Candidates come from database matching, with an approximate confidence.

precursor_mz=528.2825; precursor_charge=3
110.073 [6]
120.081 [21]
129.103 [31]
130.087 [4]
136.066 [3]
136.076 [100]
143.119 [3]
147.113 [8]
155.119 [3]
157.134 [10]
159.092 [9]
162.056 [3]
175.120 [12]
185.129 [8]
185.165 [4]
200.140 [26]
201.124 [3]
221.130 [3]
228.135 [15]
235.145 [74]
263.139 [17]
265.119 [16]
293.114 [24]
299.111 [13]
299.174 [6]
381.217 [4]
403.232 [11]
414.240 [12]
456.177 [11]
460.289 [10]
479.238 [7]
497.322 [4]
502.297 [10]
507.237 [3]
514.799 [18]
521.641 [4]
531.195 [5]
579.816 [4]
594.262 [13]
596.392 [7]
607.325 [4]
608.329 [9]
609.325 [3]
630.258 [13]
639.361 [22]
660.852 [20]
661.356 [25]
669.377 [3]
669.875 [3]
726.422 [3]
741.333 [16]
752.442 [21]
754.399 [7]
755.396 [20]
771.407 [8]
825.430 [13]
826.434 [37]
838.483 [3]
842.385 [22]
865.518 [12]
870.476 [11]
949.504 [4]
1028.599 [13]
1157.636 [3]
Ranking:
  YVYEYLLHVGAQK - very strong, 99%
Mods: none | Share of listed intensity explained: 55% | Cleavages seen: 9 of 12 | Measured neutral mass: 1581.826 Da | Stretches of unproven order: Y1-V2, G10-Q12
Assignments: 147.113 [y1], 403.232 [y4], 502.297 [y5], 639.361 [y6], 752.442 [y7], 865.518 [y8], 1028.599 [y9], 514.799 [y9^2], 1157.636 [y10], 660.852 [y11^2], 263.139 [b2], 129.103 [y1-H2O], 130.087 [y1-NH3], 235.145 [a2], 228.135 [int(VGA)], 265.119 [int(YE-CO)], 293.114 [int(YE)], 456.177 [int(YEY)], 110.073 [H immonium], 136.076 [Y immonium], 661.356 [y11^2 iso1]

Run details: Sample organism: Homo sapiens. For these spectra the fragmentation method was HCD.